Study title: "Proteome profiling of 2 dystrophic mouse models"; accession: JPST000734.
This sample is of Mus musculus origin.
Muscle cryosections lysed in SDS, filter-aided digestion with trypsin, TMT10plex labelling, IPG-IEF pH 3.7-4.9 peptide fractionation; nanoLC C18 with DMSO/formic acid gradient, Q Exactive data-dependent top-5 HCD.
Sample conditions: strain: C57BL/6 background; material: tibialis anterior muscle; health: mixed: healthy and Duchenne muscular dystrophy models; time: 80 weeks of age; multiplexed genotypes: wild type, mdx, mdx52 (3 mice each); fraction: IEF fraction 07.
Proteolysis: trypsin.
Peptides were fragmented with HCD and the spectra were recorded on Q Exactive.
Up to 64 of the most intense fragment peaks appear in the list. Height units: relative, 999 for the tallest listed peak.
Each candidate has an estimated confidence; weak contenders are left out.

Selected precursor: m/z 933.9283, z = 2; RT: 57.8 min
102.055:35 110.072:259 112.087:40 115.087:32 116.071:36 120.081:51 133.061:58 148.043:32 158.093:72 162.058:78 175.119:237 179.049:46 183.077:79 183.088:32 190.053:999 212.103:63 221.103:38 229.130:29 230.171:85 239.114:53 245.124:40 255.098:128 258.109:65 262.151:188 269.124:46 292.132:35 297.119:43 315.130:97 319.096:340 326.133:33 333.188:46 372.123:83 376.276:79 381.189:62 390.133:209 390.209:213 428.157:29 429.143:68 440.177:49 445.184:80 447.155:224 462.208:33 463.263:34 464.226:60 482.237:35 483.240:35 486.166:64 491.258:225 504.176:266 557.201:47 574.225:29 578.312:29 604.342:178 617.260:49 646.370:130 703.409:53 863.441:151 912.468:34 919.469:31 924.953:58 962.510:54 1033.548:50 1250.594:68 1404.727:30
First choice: [Acetyl]-M[Oxidation]EAGGLGC[Carbamidomethyl]AVC[Carbamidomethyl]VLTGASR, 0.99
Modifications: acetylation on the N-terminus, oxidation on M1, carbamidomethylation on C8 and carbamidomethylation on C11
Monoisotopic mass: 1865.8434 Da
Precursor error: -0.7 ppm
Matched intensity: 70%
Cleavages seen: 16 of 17
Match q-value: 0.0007
Protein: Sepiapterin reductase (Spr, Q91XH5)
Protein's organism: Mus musculus
Precursor neutral mass: 1865.842 Da
Stretches of unproven order: G7-C8
Ion assignments:
  102.055 imm(E)
  112.087 imm(R-NH3)
  158.093 y(1)-NH3
  162.058 a(1)
  175.119 y(1)
  190.053 b(1)
  245.124 y(2)-NH3
  255.098 b(2)-CH4SO
  258.109 int. EAG
  262.151 y(2)
  315.130 int. EAGG
  319.096 b(2)
  326.133 b(3)-CH4SO
  333.188 y(3)
  372.123 b(3)-H2O
  390.133 b(3)
  390.209 y(4)
  429.143 b(4)-H2O
  440.177 b(5)-CH4SO
  447.155 b(4)
  486.166 b(5)-H2O
  491.258 y(5)
  504.176 b(5)
  604.342 y(6)
  617.260 b(6)
  703.409 y(7)
  863.441 y(8)
  962.510 y(9)
  1033.548 y(10)
  1250.594 y(12)